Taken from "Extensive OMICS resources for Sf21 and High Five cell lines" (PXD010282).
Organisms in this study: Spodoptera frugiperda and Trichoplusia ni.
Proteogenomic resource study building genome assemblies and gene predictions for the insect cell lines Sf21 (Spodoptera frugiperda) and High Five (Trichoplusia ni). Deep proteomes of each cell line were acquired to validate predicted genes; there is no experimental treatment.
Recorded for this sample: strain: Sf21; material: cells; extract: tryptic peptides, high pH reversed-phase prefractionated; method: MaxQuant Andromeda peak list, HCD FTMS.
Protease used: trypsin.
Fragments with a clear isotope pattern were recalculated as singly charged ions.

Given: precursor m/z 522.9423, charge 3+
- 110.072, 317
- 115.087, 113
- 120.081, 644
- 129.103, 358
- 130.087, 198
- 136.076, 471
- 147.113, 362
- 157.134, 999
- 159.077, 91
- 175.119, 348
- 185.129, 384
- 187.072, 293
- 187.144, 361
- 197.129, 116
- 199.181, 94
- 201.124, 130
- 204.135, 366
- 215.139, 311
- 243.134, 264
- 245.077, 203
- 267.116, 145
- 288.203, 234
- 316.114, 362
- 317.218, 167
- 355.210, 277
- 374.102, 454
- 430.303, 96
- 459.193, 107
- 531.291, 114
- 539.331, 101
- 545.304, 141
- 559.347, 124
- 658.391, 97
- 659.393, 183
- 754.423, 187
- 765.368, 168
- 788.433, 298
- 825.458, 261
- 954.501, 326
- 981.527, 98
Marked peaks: {"157.134": "a2", "185.129": "b2", "147.113": "y1", "316.114": "ADE internal", "129.103": "y1-H2O", "954.501": "y9", "110.072": "Imm-H", "355.210": "y3", "825.458": "y8", "130.087": "y1-NH3", "754.423": "y7", "201.124": "y2-NH3", "539.331": "y5"}
Peptide: ALADEIEASQALHAK
Reliability: weak, 60%
Not ruled out: ALADELEASQALHAK (weak, 40%)
I/L variants: identical fragment masses.